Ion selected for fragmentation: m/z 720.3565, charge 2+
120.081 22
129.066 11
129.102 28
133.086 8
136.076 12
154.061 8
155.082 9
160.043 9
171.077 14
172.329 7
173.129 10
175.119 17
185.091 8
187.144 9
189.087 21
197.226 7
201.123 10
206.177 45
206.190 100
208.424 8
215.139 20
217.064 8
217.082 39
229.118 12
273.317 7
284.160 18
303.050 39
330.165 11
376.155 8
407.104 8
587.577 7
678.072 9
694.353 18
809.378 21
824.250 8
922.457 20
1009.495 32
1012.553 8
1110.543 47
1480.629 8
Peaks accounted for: 136.076 [imm(Y)] | 175.119 [y1] | 189.087 [a2] | 217.082 [b2] | 330.165 [b3] | 694.353 [y5] | 809.378 [y6] | 922.457 [y7] | 1009.495 [y8] | 1110.543 [y9]
Match: TDITSLDQYVER
Certainty: 0.99
Modified residues: none
Formula: C61H98N16O24
Calculated monoisotopic mass: 1438.6940 Da
Cleavages seen: 7 of 11
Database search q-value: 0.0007
Species: Homo sapiens
Observed mass: 1438.698 Da
Termini: one end was not made by the enzyme
Order taken from the database: T1-D2, Q8-E11

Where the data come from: Organism(s): Homo sapiens. Sample details: material: organoid conditioned medium; treatment: forskolin; dose: 10 µM; time: 24 h secretion after 5 days differentiation; extract: 10 kDa filtrate, endogenous peptides. Digestion of the proteins employed trypsin. Data were collected with HCD fragmentation on Q Exactive HF.